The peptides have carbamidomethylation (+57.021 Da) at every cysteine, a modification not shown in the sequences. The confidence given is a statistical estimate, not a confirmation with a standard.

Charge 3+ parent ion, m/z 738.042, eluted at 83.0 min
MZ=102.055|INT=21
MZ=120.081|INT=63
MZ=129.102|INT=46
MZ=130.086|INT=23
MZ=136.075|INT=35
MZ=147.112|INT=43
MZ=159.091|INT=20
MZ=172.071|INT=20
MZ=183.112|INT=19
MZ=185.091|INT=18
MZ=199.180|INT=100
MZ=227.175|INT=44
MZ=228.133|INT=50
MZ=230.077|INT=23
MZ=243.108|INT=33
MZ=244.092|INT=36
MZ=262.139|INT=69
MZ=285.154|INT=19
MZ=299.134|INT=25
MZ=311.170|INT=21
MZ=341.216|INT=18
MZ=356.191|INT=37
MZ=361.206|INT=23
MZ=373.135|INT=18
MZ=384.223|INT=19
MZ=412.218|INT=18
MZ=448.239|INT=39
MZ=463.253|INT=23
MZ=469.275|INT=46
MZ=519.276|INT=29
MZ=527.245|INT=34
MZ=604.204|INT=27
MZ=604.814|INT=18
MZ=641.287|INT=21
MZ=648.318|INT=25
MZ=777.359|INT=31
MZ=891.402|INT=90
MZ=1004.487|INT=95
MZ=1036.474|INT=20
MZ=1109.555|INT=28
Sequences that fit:
1. IIGNAPSGGIDNVLNEEASVDK (very strong)
Elemental formula: C93H154N26O36
Matched intensity: 78%
Matched peaks: 199.180 a2, 1004.487 y9, 891.402 y8, 262.139 y2, 228.133 int(LN), 469.275 b5, 129.102 y1-18, 227.175 b2, 147.112 y1, 448.239 y4, 356.191 int(IGNA), 244.092 int(NE), 527.245 int(PSGGID), 243.108 int(GNA), 777.359 y7, 519.276 y5, 1109.555 b12, 648.318 y6, 299.134 int(PSGG), 230.077 int(DN), 130.086 y1-17, 361.206 y3, 102.055 imm(E), 172.071 int(GN), 285.154 int(IGN), 373.135 int(NEE), 185.091 int(PS), 412.218 int(PSGGI)

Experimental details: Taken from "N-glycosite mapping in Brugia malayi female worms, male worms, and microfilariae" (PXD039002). The sample was sourced from Brugia malayi. The sample: material: microfilariae; time: microfilariae; treatment: PNGase F deglycosylation in 18O water; extract: total tryptic peptides (no enrichment). Enzymatic digestion was performed using trypsin. For these measurements the instrument was Q Exactive and fragmentation was done by HCD.